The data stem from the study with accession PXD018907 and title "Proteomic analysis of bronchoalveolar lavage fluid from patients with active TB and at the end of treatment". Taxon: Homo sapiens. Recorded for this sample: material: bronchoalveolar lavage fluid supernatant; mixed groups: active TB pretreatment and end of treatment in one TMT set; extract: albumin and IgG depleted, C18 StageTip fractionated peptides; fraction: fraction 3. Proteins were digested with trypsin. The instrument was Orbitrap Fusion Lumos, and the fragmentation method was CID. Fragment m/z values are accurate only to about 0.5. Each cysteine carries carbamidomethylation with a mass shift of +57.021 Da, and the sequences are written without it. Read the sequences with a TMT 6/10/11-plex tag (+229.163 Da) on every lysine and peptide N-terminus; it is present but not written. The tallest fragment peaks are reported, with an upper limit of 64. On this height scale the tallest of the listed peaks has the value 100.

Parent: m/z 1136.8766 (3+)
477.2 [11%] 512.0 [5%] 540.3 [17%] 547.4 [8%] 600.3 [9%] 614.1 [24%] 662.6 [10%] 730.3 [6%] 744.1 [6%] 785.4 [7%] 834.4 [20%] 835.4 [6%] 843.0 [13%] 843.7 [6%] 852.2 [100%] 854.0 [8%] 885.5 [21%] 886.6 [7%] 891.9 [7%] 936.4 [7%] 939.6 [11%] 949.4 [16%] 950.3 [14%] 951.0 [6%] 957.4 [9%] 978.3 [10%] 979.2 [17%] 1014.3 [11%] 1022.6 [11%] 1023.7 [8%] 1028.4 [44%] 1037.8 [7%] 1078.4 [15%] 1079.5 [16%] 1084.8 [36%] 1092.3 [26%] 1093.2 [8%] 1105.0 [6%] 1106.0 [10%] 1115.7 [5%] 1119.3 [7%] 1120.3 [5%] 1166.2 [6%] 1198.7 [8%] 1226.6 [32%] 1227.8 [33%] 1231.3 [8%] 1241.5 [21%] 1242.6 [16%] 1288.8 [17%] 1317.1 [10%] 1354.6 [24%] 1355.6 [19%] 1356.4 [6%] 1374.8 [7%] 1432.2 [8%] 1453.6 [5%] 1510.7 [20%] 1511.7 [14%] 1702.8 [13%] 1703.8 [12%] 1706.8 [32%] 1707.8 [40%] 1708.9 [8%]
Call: TYIYDHGFPYTDPVGVLYEDGDDTVATR
Match probability: 99%
Other possibilities: none
Modified residues: only the fixed ones; Error: +1.3 ppm; Share of listed intensity explained: 72%; Bond coverage: 16 of 27; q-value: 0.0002; Protein's organism: Homo sapiens; Order not fixed by the main ion series: T1-D5, T11-D12, P13-V14, T24-R28
Peak identities:
* 547.4 = y5
* 834.4 = y8
* 949.4 = y9
* 1078.4 = y10
* 1241.5 = y11
* 1354.6 = y12
* 1453.6 = y13
* 1510.7 = y14
* 1706.8 = y16
* 854.0 = y16 2+
* 1092.3 = y20 2+
* 885.5 = b5
* 1022.6 = b6
* 512.0 = b6 2+
* 1079.5 = b7
* 540.3 = b7 2+
* 1226.6 = b8
* 614.1 = b8 2+
* 662.6 = b9 2+
* 744.1 = b10 2+
* 1702.8 = b12
* 852.2 = b12 2+
* 978.3 = b15 2+
* 1028.4 = b16 2+
* 1084.8 = b17 2+
* 1166.2 = b18 2+
* 1317.1 = b21 2+
* 1198.7 = a8
* 835.4 = y8 13C
* 886.6 = b5 13C
* 1023.7 = b6 13C
* 1242.6 = y11 13C
* 1355.6 = y12 13C
* 1511.7 = y14 13C
* 1703.8 = b12 13C
* 1707.8 = y16 13C